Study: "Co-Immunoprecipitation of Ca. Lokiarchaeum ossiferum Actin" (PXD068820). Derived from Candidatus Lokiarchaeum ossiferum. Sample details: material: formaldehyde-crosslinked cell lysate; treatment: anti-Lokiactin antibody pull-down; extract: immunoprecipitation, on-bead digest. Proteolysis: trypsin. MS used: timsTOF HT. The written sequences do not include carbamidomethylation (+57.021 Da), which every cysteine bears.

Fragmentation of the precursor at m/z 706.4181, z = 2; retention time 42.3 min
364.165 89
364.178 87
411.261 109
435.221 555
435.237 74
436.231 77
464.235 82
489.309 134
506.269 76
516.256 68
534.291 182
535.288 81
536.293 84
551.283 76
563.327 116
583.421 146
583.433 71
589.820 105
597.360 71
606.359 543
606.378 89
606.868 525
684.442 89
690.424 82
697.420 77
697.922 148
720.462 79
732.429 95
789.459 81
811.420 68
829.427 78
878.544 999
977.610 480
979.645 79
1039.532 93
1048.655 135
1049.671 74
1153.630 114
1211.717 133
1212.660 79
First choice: SIYAVGTHPLLIK 0.99
Mods: none | Elemental formula: C67H110N16O17 | Calculated mass: 1410.8235 Da | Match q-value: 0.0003 | Precursor neutral mass: 1410.822 Da
Interpreted peaks: [(878.544, "y8"), (435.221, "b4"), (606.359, "y11++"), (977.610, "y9"), (534.291, "b5"), (583.421, "y5"), (1048.655, "y10"), (489.309, "y9++"), (1211.717, "y11"), (411.261, "y7++"), (829.427, "b8"), (697.420, "p-H2O++"), (597.360, "y11-H2O++"), (811.420, "b8-H2O")]